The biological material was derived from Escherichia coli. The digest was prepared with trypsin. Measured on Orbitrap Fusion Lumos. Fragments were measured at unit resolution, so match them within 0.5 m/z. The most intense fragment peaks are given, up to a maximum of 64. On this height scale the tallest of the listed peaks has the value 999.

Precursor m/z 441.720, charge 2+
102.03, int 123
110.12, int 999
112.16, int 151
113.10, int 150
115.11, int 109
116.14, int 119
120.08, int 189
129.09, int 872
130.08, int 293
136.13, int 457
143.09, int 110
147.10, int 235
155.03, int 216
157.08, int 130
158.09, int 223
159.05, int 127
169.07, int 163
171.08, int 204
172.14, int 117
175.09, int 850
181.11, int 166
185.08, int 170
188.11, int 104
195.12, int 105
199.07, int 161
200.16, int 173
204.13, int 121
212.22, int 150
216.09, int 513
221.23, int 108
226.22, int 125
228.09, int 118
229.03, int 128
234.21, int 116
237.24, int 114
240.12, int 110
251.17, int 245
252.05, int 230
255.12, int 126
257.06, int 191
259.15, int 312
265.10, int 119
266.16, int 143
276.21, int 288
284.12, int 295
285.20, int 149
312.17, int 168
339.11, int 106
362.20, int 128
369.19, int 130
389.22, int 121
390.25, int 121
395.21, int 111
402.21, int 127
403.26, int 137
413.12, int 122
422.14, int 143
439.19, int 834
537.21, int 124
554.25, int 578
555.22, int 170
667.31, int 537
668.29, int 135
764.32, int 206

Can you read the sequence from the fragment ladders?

The precursor ion at m/z 441.720 carries charge 2+, so its neutral mass is 881.425 Da.

The y series goes from the C-terminus, and its starting value is water plus a proton (19.018):
y1 175.09: +156.07 = R
y2 276.21: +101.12 = T
y3 439.19: +162.98 = Y
y4 554.25: +115.06 = D
y5 667.31: +113.06 = L/I
Mass difference, last y ion to MH+: 215.12 = a gap that could be K/Q + S, or N + T

These singly charged ions give only part of the sequence: [215.12]LDYTR. L = Leu or Ile.

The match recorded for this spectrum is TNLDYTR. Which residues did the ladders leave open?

215.12 Da is TN, whose residues add up to 215.091.
Whole peptide: calculated 881.424 Da, measured 881.425.

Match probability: 99%
Peak assignments: 136.13 is imm Y, 157.08 is y1-H2O, 158.09 is y1-NH3, 175.09 is y1, 188.11 is a2, 199.07 is b2-NH3, 216.09 is b2, 259.15 is y2-NH3, 276.21 is y2, 312.17 is b3-NH3, 422.14 is y3-NH3, 439.19 is y3, 537.21 is y4-NH3, 554.25 is y4, 555.22 is y4 isotope, 667.31 is y5, 668.29 is y5 isotope, 764.32 is y6-NH3